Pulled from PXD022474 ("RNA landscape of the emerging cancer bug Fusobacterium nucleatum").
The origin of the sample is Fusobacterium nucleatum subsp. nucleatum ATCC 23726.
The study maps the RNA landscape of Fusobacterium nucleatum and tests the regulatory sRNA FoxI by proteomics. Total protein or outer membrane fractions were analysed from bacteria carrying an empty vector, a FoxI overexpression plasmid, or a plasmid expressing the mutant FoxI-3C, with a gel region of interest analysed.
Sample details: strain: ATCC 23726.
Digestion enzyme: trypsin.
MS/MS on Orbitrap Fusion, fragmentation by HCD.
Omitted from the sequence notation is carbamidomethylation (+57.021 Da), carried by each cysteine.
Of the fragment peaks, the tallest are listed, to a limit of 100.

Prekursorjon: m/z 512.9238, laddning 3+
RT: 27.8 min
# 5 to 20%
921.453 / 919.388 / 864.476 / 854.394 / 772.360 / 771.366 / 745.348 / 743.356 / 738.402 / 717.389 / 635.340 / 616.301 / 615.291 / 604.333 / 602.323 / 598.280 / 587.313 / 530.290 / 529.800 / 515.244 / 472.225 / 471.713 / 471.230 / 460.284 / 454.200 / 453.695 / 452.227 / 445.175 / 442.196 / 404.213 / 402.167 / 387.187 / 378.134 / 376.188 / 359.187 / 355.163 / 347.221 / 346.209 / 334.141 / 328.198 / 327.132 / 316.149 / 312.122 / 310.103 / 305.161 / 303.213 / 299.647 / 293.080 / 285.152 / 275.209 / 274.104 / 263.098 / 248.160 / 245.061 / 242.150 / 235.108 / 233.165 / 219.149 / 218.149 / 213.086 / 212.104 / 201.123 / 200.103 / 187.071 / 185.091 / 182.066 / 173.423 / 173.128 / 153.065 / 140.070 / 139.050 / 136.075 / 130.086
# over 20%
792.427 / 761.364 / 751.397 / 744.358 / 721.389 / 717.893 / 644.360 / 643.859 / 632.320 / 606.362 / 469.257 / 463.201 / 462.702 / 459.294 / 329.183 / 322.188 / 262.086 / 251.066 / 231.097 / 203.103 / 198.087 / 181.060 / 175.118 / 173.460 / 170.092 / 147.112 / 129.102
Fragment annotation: 147.112 = y1 | 218.149 = y2 | 346.209 = y3 | 459.294 = y4 | 606.362 = y5 | 721.389 = y6 | 792.427 = y7 | 921.453 = y8 | 201.123 = b2 | 316.149 = b3 | 387.187 = b4 | 515.244 = b5 | 616.301 = b6 | 745.348 = b7 | 129.102 = y1-H2O | 130.086 = y1-NH3 | 328.198 = y3-H2O | 329.183 = y3-NH3 | 452.227 = y8-H2O²⁺ | 598.280 = b6-H2O | 173.128 = a2 | 274.104 = int(SDA) | 334.141 = int(ADF) | 376.188 = int(DFL)
Hits:
* LSDAQTEADFLQAK (99%)
PTMs: none
Molecular formula: C66H105N17O25
Precursor mass error: +1.8 ppm
Explained intensity: 26%
Cleavages seen: 12 of 13
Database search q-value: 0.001
Source protein: Efflux transporter, RND family, MFP subunit (HMPREF0397_1743, D5REV8)
Stretches of unproven order: L1-S2